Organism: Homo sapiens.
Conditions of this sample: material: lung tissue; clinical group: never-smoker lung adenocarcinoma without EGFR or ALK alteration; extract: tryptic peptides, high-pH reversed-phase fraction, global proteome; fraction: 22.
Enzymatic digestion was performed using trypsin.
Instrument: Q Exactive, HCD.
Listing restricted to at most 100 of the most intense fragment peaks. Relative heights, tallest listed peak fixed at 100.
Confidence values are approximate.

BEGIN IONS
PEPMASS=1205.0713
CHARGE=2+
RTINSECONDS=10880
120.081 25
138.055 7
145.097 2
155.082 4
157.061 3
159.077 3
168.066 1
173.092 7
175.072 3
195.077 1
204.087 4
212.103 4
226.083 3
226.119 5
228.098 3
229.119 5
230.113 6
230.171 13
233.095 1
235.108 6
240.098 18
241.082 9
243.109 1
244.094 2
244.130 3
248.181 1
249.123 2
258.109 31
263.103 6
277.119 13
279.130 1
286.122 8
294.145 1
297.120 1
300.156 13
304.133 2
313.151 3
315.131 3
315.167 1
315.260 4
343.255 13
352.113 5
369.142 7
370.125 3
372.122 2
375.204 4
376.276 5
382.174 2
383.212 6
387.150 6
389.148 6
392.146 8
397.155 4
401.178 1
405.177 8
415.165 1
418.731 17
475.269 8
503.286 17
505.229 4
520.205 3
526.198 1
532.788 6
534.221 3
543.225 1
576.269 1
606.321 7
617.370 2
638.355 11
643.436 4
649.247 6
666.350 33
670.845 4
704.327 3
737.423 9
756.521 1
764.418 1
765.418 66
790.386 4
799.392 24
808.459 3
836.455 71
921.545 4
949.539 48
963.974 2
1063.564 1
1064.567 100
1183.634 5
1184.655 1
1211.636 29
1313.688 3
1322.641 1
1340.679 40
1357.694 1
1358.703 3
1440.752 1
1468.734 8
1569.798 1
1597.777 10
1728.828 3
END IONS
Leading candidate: (tmt)-LC(cam)YVALDFEQEMATAASSSS
Confidence: strong, 90%
PTMs: a TMT 6/10/11-plex tag on the N-terminus and carbamidomethylation on C2
Calculated mass: 2408.1079 Da
Backbone bonds with an ion: 12 of 19
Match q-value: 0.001
Observed mass: 2408.128 Da
Residues the ladder does not order: A13-S20
Labelled peaks: b7 1064.567, b5 836.455, b4 765.418, b6 949.539, b9 1340.679, b3 666.350, internal-EQ 258.109, b8 1211.636, F immonium 120.081, internal-EQ-H2O 240.098, b2 503.286, whole tag 230.171, b1 343.255, internal-ALD 300.156, internal-FE 277.119, a3 638.355, b11 1597.777, a4 737.423, internal-DFE 392.146, internal-FEQ 405.177, b10 1468.734, internal-MAT-H2O 286.122, internal-EQE-H2O 369.142, internal-AT 173.092, internal-EQE 387.150, internal-DF 263.103, internal-DF-CO 235.108, internal-QEM 389.148, internal-AAS 230.113, a8 1183.634, internal-ATA-H2O 226.119, internal-LD 229.119, internal-AT-H2O 155.082, a6 921.545, internal-AAS-H2O 212.103, a1 315.260, internal-LDFE 505.229, y2-H2O 175.072, a5 808.459, internal-ATA 244.130, internal-DFEQ 520.205, internal-AS 159.077, b12 1728.828, internal-FEQE 534.221, internal-FE-CO 249.123, internal-AT-CO 145.097, internal-MAT 304.133, internal-ATAA 315.167